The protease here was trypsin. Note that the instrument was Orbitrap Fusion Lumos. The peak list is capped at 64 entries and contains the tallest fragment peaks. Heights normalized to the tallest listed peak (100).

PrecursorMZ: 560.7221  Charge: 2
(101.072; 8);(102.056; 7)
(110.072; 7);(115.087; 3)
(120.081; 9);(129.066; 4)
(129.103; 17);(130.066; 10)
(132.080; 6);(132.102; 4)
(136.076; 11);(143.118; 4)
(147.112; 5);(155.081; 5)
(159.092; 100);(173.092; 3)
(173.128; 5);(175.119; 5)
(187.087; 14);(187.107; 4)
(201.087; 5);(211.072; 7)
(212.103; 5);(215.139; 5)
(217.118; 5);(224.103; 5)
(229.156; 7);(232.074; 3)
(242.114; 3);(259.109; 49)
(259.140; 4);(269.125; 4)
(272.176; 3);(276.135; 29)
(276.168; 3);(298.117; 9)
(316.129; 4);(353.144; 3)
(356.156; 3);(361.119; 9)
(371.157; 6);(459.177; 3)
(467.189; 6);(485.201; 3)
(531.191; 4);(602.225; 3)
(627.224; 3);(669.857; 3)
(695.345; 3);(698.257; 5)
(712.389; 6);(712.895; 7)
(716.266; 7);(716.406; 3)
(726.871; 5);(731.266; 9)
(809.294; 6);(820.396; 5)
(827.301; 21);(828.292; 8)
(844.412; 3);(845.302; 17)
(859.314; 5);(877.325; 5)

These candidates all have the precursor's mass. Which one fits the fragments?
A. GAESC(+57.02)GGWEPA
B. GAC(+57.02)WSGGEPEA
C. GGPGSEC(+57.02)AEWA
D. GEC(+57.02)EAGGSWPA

The answer is C.

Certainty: near certain
Ion assignments:
y2	276.14
b3	212.10
b4	269.13
b5	356.16
b6	485.20
b8	716.27
b9	845.30
b6-18	467.19
b7-18	627.22
b8-18	698.26
b9-18	827.30
internal PGS-18	224.10
internal PGS	242.11
internal EC(+57.02)A	361.12
internal PGSE	371.16
internal PGSEC(+57.02)A	602.23
immonium E	102.06
immonium W	159.09